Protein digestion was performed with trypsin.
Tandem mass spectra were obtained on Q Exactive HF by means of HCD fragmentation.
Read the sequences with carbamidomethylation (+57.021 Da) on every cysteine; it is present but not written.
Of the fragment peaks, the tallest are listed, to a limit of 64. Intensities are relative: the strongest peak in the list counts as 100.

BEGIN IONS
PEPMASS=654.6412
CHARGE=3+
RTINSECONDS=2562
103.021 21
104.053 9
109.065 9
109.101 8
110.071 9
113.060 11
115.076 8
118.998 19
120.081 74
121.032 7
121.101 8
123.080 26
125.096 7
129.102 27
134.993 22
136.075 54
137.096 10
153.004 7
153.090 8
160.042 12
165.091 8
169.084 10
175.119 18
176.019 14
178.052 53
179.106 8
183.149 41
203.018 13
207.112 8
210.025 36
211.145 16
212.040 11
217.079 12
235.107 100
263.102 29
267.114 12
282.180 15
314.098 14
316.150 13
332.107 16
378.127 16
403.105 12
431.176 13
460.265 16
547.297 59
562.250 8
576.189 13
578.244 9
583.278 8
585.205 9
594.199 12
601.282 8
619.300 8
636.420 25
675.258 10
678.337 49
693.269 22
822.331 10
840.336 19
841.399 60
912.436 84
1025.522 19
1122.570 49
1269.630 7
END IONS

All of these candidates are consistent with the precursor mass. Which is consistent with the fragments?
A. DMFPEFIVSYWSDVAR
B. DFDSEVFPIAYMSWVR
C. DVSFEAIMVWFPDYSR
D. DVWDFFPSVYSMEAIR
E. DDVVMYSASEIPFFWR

B
Per candidate, the matched b and y ions number 1 for A, 14 for B, 2 for C, 1 for D and 1 for E.

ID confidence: 0.99
Labelled peaks:
y1: 175.119
y3: 460.265
y4: 547.297
y5: 678.337
y6: 841.399
y7: 912.436
y8: 1025.522
y9: 1122.570
y10: 1269.630
b2: 263.102
b3: 378.127
b5: 594.199
b6: 693.269
b7: 840.336
b5-H2O: 576.189
b6-H2O: 675.258
b7-H2O: 822.331
a2: 235.107
PI-CO internal: 183.149
PI internal: 211.145
SE internal: 217.079
PIA internal: 282.180
DSE-H2O internal: 314.098
SEV internal: 316.150
DSE internal: 332.107
DSEV internal: 431.176
immonium M: 104.053
immonium F: 120.081
immonium Y: 136.075